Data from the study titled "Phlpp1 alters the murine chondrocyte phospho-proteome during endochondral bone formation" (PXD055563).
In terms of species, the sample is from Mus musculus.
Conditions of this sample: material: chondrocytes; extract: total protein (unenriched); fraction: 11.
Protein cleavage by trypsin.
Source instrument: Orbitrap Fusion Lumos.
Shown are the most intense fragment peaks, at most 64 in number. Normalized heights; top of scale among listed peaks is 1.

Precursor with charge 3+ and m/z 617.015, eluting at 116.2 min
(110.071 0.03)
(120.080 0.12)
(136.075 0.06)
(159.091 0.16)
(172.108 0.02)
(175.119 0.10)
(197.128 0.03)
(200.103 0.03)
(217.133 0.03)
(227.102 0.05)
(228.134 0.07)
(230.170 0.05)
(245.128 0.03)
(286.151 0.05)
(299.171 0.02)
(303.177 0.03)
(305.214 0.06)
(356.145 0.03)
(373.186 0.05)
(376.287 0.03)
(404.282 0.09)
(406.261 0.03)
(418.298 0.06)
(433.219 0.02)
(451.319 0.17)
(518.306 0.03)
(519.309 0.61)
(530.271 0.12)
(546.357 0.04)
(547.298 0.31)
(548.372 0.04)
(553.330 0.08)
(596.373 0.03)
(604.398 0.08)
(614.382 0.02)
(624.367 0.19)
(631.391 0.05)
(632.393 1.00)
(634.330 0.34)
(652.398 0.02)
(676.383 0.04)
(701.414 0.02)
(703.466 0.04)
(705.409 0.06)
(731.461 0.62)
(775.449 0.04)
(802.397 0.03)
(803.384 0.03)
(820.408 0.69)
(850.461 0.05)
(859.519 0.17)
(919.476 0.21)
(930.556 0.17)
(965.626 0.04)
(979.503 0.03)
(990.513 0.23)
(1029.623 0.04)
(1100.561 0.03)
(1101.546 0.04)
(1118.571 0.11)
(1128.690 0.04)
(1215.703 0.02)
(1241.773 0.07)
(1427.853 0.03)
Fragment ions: 120.080 (imm. F), 159.091 (imm. W), 172.108 (QA-CO internal), 175.119 (y(1)+), 200.103 (QA internal), 217.133 (PF-CO internal), 228.134 (VQ internal), 245.128 (PF internal), 286.151 (y(2)-NH3+), 299.171 (VQA internal), 303.177 (y(2)+), 305.214 (whole tag), 373.186 (VWS internal), 376.287 (a(1)+), 404.282 (b(1)+), 433.219 (y(3)-NH3+), 519.309 (b(2)+), 530.271 (y(4)-NH3+), 547.298 (y(4)+), 604.398 (a(3)+), 614.382 (b(3)-H2O+), 632.393 (b(3)+), 634.330 (y(5)+), 703.466 (a(4)+), 731.461 (b(4)+), 802.397 (y(6)-H2O+), 803.384 (y(6)-NH3+), 820.408 (y(6)+), 859.519 (b(5)+), 919.476 (y(7)+), 930.556 (b(6)+), 990.513 (y(8)+), 1029.623 (b(7)+), 1100.561 (y(9)-H2O+), 1101.546 (y(9)-NH3+), 1118.571 (y(9)+), 1215.703 (b(8)+)
Sequence: [TMTpro]-VDIVQAVWSPFQR
Estimated confidence: firm
Formula: C80[13C]7H134N20[15N]2O22 | Calculated mass: 1848.0219 Da | Explained intensity: 81% | From protein: Vitamin K-dependent gamma-carboxylase (Ggcx, Q9QYC7) | Organism: Mus musculus | Neutral mass: 1848.023 Da